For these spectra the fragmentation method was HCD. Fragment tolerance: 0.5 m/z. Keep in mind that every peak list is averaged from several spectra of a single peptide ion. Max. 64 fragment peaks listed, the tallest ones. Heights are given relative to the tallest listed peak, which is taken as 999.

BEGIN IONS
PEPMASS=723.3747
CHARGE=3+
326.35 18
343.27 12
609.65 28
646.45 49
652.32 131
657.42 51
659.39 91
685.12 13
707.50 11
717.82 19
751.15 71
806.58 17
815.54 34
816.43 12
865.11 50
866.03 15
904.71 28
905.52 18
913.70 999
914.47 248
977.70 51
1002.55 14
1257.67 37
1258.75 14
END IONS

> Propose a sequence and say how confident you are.
DVKPVESRPASPFENTAPAR (almost certain, 99%)

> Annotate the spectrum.
1002.55: y9+
1257.67: y12+
751.15: y14++
815.54: y15++
865.11: y16++
977.70: y18++
652.32: y18+++
659.39: b19-H2O+++
913.70: y17++ or b17++
1258.75: y12+ 13C

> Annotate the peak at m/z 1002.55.
The m/z 1002.55 peak is y9+, meaning the last 9 residues (PFENTAPAR), charge 1+.

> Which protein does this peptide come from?
Protein TonB (tonB, P02929), residues 113 to 132.